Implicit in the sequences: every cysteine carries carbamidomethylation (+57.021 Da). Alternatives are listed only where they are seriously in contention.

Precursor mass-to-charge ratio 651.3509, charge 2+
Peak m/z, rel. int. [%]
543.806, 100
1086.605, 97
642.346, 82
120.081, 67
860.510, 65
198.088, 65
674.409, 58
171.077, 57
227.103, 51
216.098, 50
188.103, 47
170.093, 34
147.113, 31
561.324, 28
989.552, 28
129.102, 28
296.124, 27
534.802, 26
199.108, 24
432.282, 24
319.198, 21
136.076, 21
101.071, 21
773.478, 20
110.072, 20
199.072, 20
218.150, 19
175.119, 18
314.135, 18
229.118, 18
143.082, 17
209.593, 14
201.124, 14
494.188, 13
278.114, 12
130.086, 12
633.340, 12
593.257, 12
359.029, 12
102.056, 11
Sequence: QSPESVLELTAK [0.99]
Modifications: none | Formula: C56H96N14O21 | Mass error: -0.2 ppm | Bonds covered: 10 of 11 | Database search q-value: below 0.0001 | From protein: RsmB/NOP family class I SAM-dependent RNA methyltransferase (sun1, Q0K7A5) | Observed mass: 1300.687 Da
Interpreted peaks: 147.113 is y1, 218.150 is y2, 319.198 is y3, 432.282 is y4, 561.324 is y5, 674.409 is y6, 773.478 is y7, 860.510 is y8, 989.552 is y9, 1086.605 is y10, 543.806 is y10^2, 216.098 is b2, 129.102 is y1-H2O, 130.086 is y1-NH3, 201.124 is y2-NH3, 534.802 is y10-H2O^2, 198.088 is b2-H2O, 199.072 is b2-NH3, 296.124 is b3-NH3, 101.071 is a1, 188.103 is a2, 642.346 is prec-H2O^2, 199.108 is int(PE-CO), 227.103 is int(PE), 314.135 is int(SPE), 102.056 is E immonium

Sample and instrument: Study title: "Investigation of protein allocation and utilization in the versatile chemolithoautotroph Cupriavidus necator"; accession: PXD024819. Sample from Cupriavidus necator H16. Experimental condition: strain: H16 (DSM 428); genome: GCA_000009285.2; material: whole cells; setting: chemostat steady state; medium: minimal medium, ammonium limitation (fructose carbon source); dilution rate: 0.25 per hour. The protein sample was treated with trypsin for digestion. The spectra come from Q Exactive HF, and fragmentation was by HCD.